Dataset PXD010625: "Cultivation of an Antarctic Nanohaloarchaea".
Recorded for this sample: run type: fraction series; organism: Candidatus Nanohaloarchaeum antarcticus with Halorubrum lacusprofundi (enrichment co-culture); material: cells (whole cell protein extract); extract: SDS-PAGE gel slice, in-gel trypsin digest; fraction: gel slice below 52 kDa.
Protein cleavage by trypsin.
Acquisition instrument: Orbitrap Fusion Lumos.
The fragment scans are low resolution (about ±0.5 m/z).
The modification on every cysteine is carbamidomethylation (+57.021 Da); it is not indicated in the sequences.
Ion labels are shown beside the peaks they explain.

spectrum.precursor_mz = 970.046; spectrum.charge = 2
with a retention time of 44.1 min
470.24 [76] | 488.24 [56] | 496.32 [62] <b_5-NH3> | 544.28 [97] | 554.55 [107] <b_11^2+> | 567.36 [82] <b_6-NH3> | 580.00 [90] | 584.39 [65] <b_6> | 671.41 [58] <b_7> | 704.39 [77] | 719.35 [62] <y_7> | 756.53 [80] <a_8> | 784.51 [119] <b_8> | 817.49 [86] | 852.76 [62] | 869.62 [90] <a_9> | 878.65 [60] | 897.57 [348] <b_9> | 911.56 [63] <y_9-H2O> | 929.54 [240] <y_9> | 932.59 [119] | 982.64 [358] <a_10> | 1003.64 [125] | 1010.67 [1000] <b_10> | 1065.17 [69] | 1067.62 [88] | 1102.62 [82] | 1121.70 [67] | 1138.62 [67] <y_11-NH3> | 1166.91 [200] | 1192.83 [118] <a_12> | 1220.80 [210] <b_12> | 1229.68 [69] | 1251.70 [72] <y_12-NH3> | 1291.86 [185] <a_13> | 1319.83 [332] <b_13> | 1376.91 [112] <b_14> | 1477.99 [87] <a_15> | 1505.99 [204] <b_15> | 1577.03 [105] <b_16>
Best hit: RTAALASLLLPLVGEATEN - very high
Mods: none; Elemental formula: C85H147N23O28; Monoisotopic mass: 1938.0786 Da; Measured neutral mass: 1938.077 Da